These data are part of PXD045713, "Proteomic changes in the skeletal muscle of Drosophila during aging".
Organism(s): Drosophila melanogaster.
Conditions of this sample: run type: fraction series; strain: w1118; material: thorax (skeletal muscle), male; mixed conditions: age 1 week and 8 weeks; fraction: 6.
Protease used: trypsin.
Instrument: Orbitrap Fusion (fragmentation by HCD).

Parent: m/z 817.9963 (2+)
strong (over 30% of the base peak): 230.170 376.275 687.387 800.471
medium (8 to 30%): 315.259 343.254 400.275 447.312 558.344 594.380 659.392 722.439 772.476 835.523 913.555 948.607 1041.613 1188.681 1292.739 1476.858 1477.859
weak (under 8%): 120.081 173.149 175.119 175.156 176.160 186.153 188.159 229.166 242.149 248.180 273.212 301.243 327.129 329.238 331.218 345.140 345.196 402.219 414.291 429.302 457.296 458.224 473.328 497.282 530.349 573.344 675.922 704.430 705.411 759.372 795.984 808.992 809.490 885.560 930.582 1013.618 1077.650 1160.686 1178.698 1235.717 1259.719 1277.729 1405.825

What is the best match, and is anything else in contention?
[TMT6plex]-LGGTEIIQFAK[TMT6plex]
Posterior probability: 0.99

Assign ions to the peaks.
376.275 y1; 447.312 y2; 594.380 y3; 722.439 y4; 835.523 y5; 948.607 y6; 1077.650 y7; 1178.698 y8; 1235.717 y9; 1292.739 y10; 343.254 b1; 400.275 b2; 457.296 b3; 558.344 b4; 687.387 b5; 800.471 b6; 913.555 b7; 1041.613 b8; 1188.681 b9; 1259.719 b10; 704.430 y4-H2O; 705.411 y4-NH3; 1160.686 y8-H2O; 315.259 a1; 429.302 a3; 530.349 a4; 659.392 a5; 772.476 a6; 885.560 a7; 1013.618 a8; 808.992 prec-H2O++; 809.490 prec-NH3++; 242.149 int IQ; 345.140 int GGTE; 120.081 imm. F; 230.170 cleaved tag

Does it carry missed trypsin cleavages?
No missed sites.

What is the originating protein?
Dolichol-phosphate mannosyltransferase subunit 1 (Dpm1, Q9VIU7), residues 222 to 232 (other genes whose proteins hold it: 1).

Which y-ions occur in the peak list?
y1, y2, y3, y4, y5, y6, y7, y8, y9 and y10.

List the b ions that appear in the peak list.
b1, b2, b3, b4, b5, b6, b7, b8, b9 and b10.